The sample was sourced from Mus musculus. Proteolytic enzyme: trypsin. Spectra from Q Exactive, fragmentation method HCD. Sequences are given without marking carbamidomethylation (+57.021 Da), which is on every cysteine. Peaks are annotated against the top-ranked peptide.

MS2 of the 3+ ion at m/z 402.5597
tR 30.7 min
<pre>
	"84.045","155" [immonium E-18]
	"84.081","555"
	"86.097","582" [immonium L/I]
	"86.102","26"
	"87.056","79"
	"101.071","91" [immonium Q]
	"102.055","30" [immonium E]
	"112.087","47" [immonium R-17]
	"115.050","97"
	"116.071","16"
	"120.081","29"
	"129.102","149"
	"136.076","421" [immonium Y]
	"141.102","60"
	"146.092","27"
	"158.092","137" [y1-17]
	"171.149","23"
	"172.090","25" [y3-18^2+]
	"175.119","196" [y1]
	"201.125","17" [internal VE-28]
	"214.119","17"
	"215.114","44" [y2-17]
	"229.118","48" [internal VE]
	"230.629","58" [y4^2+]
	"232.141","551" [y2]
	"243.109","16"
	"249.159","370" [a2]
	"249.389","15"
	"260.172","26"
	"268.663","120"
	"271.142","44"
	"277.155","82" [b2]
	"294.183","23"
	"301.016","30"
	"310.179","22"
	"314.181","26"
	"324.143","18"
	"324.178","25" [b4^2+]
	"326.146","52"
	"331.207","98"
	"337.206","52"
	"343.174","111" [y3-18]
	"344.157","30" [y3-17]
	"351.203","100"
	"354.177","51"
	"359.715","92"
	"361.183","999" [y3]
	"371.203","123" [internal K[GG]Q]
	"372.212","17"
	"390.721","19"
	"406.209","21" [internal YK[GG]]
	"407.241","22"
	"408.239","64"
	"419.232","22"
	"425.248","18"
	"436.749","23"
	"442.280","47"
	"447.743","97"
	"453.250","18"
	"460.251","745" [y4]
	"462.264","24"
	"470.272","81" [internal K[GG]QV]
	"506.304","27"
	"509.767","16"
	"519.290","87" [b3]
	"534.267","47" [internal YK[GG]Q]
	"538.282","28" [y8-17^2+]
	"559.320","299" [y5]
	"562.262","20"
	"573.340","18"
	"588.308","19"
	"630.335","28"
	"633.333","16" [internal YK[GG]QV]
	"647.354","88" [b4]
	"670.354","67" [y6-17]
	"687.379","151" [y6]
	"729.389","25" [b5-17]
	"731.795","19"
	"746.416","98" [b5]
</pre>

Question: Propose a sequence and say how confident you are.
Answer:
1) LYK[GG]QVVEGR [firm, 99%]

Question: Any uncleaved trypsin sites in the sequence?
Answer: Count: 0.

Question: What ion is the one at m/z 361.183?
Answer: That peak, m/z 361.183, is y3: the last 3 residues (EGR), charge 1+.